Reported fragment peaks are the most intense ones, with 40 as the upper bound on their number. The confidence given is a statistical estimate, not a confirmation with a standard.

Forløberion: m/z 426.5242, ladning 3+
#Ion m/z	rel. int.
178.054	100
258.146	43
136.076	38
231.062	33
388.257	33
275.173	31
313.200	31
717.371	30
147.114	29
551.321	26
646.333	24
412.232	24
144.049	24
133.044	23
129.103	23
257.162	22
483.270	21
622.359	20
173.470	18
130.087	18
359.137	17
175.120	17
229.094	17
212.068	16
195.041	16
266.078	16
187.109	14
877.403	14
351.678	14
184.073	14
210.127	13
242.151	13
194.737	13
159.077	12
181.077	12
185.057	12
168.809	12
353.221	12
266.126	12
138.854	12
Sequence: VDDAC[Carbamidomethyl]AYAHQK (high)
Mods: carbamidomethylation on C5; Theoretical neutral mass: 1276.5506 Da; Bonds covered: 7 of 10; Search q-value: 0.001; Protein match: Lipoprotein (KsCSTR_17730, Q1Q278); Position in protein: 100-110; Neutral mass: 1276.551 Da
Labelled peaks:
* 129.103 = y1-H2O
* 130.087 = y1-NH3
* 133.044 = imm C(cam)
* 136.076 = imm Y
* 147.114 = y1
* 187.109 = a2
* 257.162 = y2-H2O
* 258.146 = y2-NH3
* 275.173 = y2
* 412.232 = y3
* 483.270 = y4
* 646.333 = y5
* 717.371 = y6
* 877.403 = y7

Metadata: The sample comes from Candidatus Kuenenia stuttgartensis. Peptides were generated by digestion with trypsin. Fragmentation was carried out by HCD, with Orbitrap Fusion as the instrument.